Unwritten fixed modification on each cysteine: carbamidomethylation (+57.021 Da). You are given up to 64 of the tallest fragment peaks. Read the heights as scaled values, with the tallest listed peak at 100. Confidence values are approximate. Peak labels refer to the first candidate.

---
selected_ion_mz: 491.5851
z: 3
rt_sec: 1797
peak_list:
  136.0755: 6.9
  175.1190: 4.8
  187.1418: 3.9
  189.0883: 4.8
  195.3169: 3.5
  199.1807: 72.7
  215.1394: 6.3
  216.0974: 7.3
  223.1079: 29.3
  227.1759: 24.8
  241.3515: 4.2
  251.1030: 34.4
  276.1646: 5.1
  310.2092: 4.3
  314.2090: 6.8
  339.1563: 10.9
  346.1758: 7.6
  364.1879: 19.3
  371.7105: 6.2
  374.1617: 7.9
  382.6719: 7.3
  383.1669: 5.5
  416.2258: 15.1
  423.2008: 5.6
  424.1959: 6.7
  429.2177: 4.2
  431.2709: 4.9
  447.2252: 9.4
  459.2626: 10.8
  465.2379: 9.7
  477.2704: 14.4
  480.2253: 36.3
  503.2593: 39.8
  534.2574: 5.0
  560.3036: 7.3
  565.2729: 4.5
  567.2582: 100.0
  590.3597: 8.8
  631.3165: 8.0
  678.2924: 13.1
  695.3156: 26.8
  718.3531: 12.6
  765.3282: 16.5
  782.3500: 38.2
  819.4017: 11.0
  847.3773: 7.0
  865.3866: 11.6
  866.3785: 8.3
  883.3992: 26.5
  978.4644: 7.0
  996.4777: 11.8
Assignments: y1 +R (175.1190) | y2 +T (276.1646) | y3 +M[+15.9949] (423.2008) | y4 +G (480.2253) | y5 +S (567.2582) | y6 +Q (695.3156) | y7 +S (782.3500) | y8 +T (883.3992) | y9 +L (996.4777) | b2 +LI (227.1759) | b3 +S (314.2090) | b4 +Y (477.2704) | b5 +L (590.3597) | y4-CH4SO (416.2258) | y5-CH4SO (503.2593) | y6-CH4SO (631.3165) | y6-NH3 (678.2924) | y6-H2O++ (339.1563) | y7-CH4SO (718.3531) | y7-NH3 (765.3282) | y7-H2O++ (382.6719) | y7-NH3++ (383.1669) | y8-CH4SO (819.4017) | y8-H2O (865.3866) | y8-NH3 (866.3785) | y9-H2O (978.4644) | b4-H2O (459.2626) | a2 (199.1807) | internal-TS (189.0883) | internal-LT (215.1394) | internal-SQ (216.0974) | internal-SY-CO (223.1079) | internal-SY (251.1030) | internal-ISY-H2O (346.1758) | internal-ISY (364.1879) | internal-SYLT (465.2379) | imm Y (136.0755)
Proposed sequence: LISYLTSQSGM[+15.9949]TR
Certainty: very strong
Mass error: -0.4 ppm
Intensity explained: 90%
Cleavages seen: 11 of 12
Species: Ferrimicrobium acidiphilum
Residues whose order the peaks leave open: none

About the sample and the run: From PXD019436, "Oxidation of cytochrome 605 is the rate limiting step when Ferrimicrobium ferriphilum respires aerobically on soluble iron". The sample derives from Ferrimicrobium acidiphilum DSM 19497. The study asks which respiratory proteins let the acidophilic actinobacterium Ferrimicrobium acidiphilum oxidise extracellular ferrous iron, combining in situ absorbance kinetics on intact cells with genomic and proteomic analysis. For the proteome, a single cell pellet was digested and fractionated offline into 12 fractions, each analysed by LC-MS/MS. Experimental condition: strain: DSM 19497; material: cells. Proteins were cut into peptides with trypsin. Fragmentation: HCD; instrument: Orbitrap Fusion.